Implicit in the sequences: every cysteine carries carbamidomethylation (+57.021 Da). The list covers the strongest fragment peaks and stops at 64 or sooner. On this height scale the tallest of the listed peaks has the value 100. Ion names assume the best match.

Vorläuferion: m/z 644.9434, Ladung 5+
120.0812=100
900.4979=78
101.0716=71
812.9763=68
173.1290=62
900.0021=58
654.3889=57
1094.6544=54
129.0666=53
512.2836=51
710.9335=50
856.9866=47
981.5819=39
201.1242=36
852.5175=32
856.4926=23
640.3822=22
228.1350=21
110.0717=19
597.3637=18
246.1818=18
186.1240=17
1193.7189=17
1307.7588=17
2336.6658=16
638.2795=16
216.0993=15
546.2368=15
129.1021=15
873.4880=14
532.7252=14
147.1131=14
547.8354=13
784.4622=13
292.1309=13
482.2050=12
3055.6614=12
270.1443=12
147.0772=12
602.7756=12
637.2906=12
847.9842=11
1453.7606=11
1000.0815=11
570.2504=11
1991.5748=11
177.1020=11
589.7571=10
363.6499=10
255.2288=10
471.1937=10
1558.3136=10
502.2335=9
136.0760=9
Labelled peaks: 120.0812 [F immonium]; 900.4979 [y16^2 M+1]; 101.0716 [a2]; 812.9763 [y14^2]; 173.1290 [int SI-28]; 900.0021 [y16^2]; 654.3889 [y11^2]; 1094.6544 [y9]; 129.0666 [b2]; 512.2836 [y4]; 710.9335 [y12^2]; 981.5819 [y8]; 201.1242 [int SI]; 852.5175 [y7]; 856.4926 [y15^2]; 640.3822 [y5]; 228.1350 [int NL]; 110.0717 [H immonium]; 597.3637 [y10^2]; 246.1818 [y2]; 1193.7189 [y10]; 1307.7588 [y11]; 216.0993 [b3]; 546.2368 [b11-18^2]; 129.1021 [y1-18]; 147.1131 [y1]; 547.8354 [y9^2]; 784.4622 [y13^2]; 292.1309 [int SGF]; 602.7756 [b12-18^2]; 847.9842 [y15-17^2]; 1000.0815 [y18^2]
First choice: GASIAHCPNSNLSLSSGFLNVLEVLKHEVK
Conf.: almost certain, 99%
Modifications: only the fixed ones | Chemical formula: C141H230N40O44S | Calculated mass: 3219.6710 Da | Matched intensity: 79% | Protein match: Guanine deaminase (GDA, Q9Y2T3) | Residues: 295-324 | Residues whose order the peaks leave open: G1-A2, I4-L12, S13-L14, V24-L25, H27-E28

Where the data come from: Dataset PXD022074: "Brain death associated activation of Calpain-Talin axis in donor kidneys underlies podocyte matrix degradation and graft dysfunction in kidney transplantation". The analysed material came from Homo sapiens. Sample details: run type: fraction series; material: kidney cortex biopsy, pooled; fraction: gel slice 14. Proteins were digested with trypsin. Data were collected on Q Exactive HF.